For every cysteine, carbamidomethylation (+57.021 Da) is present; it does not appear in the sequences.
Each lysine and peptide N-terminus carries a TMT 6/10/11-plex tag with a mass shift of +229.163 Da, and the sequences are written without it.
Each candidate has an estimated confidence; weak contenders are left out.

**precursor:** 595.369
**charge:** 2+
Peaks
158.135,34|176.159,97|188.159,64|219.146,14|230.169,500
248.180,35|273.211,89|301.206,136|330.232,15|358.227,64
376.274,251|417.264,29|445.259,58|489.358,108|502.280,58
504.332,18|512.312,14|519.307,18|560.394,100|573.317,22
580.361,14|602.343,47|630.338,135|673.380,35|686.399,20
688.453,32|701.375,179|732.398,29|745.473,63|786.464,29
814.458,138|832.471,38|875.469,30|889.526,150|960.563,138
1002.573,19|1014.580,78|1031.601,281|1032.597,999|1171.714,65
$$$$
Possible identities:
- ASNALQK - weak, 60%
- something unlisted - weak, 40%
Precursor neutral mass: 1188.723 Da
Matched peaks: 376.274: y1, 504.332: y2, 688.453: y4, 889.526: y6, 301.206: b1, 502.280: b3, 573.317: b4, 686.399: b5, 814.458: b6, 273.211: a1, 786.464: a6, 230.169: whole tag

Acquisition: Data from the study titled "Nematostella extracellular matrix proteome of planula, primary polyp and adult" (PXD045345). Biological source: Nematostella vectensis. Sample conditions: material: decellularized mesoglea (extracellular matrix). The digesting enzyme was trypsin. Run on Q Exactive.